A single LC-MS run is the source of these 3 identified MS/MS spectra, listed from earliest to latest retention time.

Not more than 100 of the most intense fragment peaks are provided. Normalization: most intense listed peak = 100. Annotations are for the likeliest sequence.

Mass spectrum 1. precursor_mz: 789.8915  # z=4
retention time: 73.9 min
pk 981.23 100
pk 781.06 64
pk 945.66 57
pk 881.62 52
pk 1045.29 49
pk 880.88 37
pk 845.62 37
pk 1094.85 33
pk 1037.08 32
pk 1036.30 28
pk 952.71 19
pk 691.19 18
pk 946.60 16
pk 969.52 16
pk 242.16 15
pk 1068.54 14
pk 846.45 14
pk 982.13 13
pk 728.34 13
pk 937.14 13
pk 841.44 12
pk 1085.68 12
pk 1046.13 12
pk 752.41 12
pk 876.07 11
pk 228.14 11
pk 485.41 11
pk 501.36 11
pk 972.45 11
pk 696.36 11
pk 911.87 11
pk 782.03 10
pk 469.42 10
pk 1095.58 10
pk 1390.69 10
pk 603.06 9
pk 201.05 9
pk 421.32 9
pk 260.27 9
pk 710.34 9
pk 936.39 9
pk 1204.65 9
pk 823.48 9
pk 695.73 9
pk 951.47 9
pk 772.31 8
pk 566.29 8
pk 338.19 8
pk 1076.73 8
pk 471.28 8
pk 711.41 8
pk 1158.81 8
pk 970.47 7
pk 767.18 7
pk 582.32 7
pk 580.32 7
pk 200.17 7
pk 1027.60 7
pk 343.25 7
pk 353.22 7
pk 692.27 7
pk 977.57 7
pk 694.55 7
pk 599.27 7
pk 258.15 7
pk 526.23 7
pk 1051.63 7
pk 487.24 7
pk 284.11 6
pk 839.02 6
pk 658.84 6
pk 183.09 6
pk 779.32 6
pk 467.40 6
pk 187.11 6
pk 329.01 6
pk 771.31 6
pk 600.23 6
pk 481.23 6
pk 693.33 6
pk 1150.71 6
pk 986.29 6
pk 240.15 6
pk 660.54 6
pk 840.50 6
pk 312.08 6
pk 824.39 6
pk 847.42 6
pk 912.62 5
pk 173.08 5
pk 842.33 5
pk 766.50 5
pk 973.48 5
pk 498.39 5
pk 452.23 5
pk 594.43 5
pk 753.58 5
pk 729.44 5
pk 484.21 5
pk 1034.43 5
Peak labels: 260.27 y2 +IK, 501.36 y4 +QL, 1204.65 y10, 603.06 y10(2+), 1390.69 y12 +AD, 695.73 y12(2+), 752.41 y13(2+) +L, 781.06 y14(2+) +G, 845.62 y15(2+) +E, 880.88 y16(2+) +A, 945.66 y17(2+) +E, 981.23 y18(2+) +A, 1045.29 y19(2+) +Q, 1094.85 y20(2+) +V, 1158.81 y21(2+) +Q, 258.15 b2 +EK, 487.24 b4 +ND, 728.34 b6 +LQ, 841.44 b7 +L, 421.32 b7(2+), 969.52 b8 +Q, 485.41 b8(2+), 1068.54 b9 +V, 242.16 y2-H2O, 936.39 y17-H2O(2+), 1085.68 y20-H2O(2+), 240.15 b2-H2O, 582.32 b5-H2O, 710.34 b6-H2O, 823.48 b7-H2O, 951.47 b8-H2O, 1051.63 b9-NH3, 729.44 b6 13C, 842.33 b7 13C, 970.47 b8 13C
Match: EKNDLQLQVQAEAEGLADAEERCDQLIK 90%

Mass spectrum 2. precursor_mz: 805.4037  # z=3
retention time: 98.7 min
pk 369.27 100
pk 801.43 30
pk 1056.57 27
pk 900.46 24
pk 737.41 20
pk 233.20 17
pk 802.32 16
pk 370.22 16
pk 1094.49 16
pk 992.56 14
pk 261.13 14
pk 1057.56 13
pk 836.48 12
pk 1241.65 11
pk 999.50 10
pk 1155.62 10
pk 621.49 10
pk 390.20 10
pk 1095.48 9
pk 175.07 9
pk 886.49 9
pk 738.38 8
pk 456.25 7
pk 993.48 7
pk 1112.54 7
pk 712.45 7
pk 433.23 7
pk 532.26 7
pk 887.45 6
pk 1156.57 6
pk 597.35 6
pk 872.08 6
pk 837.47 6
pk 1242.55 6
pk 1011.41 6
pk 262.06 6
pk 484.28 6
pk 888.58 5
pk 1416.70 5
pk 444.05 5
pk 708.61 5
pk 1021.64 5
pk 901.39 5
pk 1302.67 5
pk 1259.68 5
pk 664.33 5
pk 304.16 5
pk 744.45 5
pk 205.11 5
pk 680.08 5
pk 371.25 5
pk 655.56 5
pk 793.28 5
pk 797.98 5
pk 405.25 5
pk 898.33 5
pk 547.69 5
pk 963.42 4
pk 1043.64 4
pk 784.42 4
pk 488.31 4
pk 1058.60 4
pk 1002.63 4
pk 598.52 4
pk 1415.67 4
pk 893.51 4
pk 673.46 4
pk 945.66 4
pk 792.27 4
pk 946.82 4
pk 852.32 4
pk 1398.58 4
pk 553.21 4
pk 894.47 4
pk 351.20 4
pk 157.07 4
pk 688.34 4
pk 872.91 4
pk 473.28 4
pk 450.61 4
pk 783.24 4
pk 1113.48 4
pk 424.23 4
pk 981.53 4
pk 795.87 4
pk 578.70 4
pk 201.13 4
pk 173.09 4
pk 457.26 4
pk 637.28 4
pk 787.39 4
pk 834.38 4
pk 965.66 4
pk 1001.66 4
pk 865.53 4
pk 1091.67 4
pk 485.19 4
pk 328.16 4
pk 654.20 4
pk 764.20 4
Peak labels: 175.07 y1 +R, 369.27 y3 +PP, 484.28 y4 +D, 597.35 y5 +L, 744.45 y6 +M(ox), 801.43 y7 +G, 900.46 y8 +V, 999.50 y9 +V, 1056.57 y10 +G, 1155.62 y11 +V, 1302.67 y12 +F, 261.13 b2 +FL, 390.20 b3 +E, 553.21 b4 +Y, 898.33 b7 +ETD, 1011.41 b8 +L, 1112.54 b9 +T, 1259.68 b10 +F, 1415.67 b12 +VG, 157.07 y1-H2O, 351.20 y3-H2O, 981.53 y9-H2O, 664.33 b5-H2O, 1094.49 b9-H2O, 1241.65 b10-H2O, 621.49 b10-H2O(2+), 233.20 a2, 370.22 y3 13C, 802.32 y7 13C, 901.39 y8 13C, 1057.56 y10 13C, 1095.48 b9-H2O 13C, 1113.48 b9 13C, 1156.57 y11 13C, 1242.55 b10-H2O 13C
Match: FLEYETDLTFVGVVGM(ox)LDPPR 99%
Theoretical neutral mass: 2413.1875 Da; Intensity explained: 57%

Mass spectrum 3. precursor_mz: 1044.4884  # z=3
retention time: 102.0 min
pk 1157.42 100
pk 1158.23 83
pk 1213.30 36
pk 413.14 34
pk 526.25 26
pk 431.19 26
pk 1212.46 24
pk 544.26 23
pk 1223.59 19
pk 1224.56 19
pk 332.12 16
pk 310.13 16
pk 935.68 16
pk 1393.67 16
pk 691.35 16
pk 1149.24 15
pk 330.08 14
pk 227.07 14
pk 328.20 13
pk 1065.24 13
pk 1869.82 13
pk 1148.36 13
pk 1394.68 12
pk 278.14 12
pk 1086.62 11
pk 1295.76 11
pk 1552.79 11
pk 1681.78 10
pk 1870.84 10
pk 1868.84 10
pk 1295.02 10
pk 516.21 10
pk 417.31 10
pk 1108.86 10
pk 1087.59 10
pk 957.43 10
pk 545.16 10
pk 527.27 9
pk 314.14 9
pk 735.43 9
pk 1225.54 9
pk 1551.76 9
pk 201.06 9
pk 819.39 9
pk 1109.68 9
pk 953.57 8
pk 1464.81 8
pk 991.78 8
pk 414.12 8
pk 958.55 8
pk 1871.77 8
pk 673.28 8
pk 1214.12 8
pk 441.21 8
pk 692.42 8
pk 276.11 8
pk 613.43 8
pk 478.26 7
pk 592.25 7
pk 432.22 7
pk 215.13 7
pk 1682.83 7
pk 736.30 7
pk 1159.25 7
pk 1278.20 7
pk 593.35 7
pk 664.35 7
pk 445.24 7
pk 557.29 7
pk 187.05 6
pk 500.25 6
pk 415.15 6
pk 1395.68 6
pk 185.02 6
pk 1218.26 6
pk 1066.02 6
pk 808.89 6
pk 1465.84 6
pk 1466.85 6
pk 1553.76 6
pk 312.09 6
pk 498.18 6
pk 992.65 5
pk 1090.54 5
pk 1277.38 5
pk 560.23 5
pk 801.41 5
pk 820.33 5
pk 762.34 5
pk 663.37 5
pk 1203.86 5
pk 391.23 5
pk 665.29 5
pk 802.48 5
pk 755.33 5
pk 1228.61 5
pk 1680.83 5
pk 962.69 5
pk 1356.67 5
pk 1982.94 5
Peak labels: 278.14 y2 +MK, 391.23 y3 +I, 478.26 y4 +S, 592.25 y5 +N, 755.33 y6 +Y, 957.43 y8 +TT, 1086.62 y9 +E, 1223.59 y10 +H, 1393.67 y12 +GI, 1464.81 y13 +A, 1551.76 y14 +S, 1680.83 y15 +E, 1868.84 y17 +GM, 991.78 y18(2+) +I, 1065.24 y19(2+) +F, 1108.86 y20(2+) +S, 1157.42 y21(2+) +P, 1295.02 y23(2+) +FQ, 201.06 b2 +CP, 330.08 b3 +E, 431.19 b4 +T, 544.26 b5 +L, 691.35 b6 +F, 819.39 b7 +Q, 312.09 b3-H2O, 413.14 b4-H2O, 526.25 b5-H2O, 673.28 b6-H2O, 801.41 b7-H2O, 516.21 a5, 663.37 a6, 414.12 b4-H2O 13C, 432.22 b4 13C, 527.27 b5-H2O 13C, 545.16 b5 13C, 692.42 b6 13C, 820.33 b7 13C, 1087.59 y9 13C, 1394.68 y12 13C, 1465.84 y13 13C, 1869.82 y17 13C
Match: CPETLFQPSFIGMESAGIHETTYNSIMK 90%

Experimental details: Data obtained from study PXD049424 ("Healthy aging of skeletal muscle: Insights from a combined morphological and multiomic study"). The sample material stems from Homo sapiens. Conditions of this sample: material: skeletal muscle biopsy; clinical group: healthy (no neuromuscular disorder); extract: whole tissue protein lysate, tryptic digest. Cleavage enzyme: trypsin. Spectra from Orbitrap Fusion Lumos, fragmentation method HCD. MS2 resolution: low (0.5 m/z tolerance).